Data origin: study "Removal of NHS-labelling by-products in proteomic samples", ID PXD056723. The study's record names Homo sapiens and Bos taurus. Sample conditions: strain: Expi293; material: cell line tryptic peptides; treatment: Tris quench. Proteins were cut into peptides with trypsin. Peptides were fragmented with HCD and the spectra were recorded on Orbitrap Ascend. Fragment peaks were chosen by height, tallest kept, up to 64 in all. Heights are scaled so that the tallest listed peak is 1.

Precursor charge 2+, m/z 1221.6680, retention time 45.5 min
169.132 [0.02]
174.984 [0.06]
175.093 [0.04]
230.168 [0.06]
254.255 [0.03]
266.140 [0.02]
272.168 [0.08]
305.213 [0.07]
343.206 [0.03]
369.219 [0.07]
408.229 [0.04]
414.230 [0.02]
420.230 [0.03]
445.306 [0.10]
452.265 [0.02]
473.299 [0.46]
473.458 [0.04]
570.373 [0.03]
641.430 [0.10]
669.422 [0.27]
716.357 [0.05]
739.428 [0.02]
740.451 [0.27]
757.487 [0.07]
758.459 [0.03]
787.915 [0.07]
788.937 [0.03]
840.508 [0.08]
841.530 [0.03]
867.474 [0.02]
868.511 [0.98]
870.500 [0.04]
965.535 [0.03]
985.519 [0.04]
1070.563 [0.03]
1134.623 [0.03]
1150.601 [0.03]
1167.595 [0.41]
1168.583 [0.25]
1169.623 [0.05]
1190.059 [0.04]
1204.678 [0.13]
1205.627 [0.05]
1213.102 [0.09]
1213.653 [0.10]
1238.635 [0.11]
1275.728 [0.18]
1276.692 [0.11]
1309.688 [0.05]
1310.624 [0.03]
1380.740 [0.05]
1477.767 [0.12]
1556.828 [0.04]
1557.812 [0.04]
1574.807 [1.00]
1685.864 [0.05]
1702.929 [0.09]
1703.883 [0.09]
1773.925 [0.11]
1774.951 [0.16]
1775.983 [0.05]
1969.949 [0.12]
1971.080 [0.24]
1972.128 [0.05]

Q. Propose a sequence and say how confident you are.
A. (+304.21)-PAPVAQPPAAAPPSAVGSSAAAPR [99%]

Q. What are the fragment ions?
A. [(1574.807, "y18"), (868.511, "b6"), (473.299, "b2"), (1167.595, "y13"), (669.422, "b4"), (740.451, "b5"), (1275.728, "b11"), (1204.678, "b10"), (1477.767, "y17"), (1238.635, "y14"), (1773.925, "y20"), (445.306, "a2"), (272.168, "y2"), (305.213, "tag ion"), (787.915, "y18++"), (716.357, "y8"), (1309.688, "y15"), (1380.740, "y16"), (1685.864, "y19-NH3"), (1557.812, "y18-NH3"), (985.519, "y22++"), (1556.828, "y18-H2O"), (1150.601, "y13-NH3"), (343.206, "y3"), (1070.563, "y12")]

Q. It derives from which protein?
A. Coiled-coil-helix-coiled-coil-helix domain-containing protein 2 (CHCHD2, Q9Y6H1, Homo sapiens), residues 28 to 51; number of other genes with the same peptide: 1.